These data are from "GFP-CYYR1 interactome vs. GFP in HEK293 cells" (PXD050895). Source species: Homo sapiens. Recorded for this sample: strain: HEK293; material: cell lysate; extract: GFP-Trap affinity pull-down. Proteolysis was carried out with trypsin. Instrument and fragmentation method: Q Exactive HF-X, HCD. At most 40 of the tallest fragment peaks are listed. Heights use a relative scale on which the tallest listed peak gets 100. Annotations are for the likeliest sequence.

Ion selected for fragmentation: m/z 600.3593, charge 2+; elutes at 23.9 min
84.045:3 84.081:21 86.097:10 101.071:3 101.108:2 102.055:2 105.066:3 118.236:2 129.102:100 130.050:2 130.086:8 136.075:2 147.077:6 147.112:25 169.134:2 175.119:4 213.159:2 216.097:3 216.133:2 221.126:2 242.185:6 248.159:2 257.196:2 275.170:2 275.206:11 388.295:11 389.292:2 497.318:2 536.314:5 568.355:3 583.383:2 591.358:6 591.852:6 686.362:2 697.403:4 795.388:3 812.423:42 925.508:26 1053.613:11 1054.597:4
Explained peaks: {"y1 +K": 147.112, "y2 +K": 275.206, "y3 +L": 388.295, "b4": 497.318, "b5 +A": 568.355, "b6 +E": 697.403, "b7 +D": 812.423, "b8 +L": 925.508, "b9 +K": 1053.613, "y1-H2O": 129.102, "y1-NH3": 130.086, "y2-H2O": 257.196, "b7-NH3": 795.388, "p-H2O++": 591.358, "p-NH3++": 591.852, "int(LK)": 242.185, "imm E-H2O": 84.045, "imm K-NH3": 84.081, "imm L/I": 86.097, "imm Q": 101.071, "imm K": 101.108, "imm E": 102.055}
Interpretation: RVQLAEDLKK (very high)
Chemical formula: C52H94N16O16
Precursor mass error: +0.6 ppm
Bonds covered: 6 of 9
Protein's organism: Homo sapiens
Neutral mass: 1198.704 Da
Stretches of unproven order: R1-L4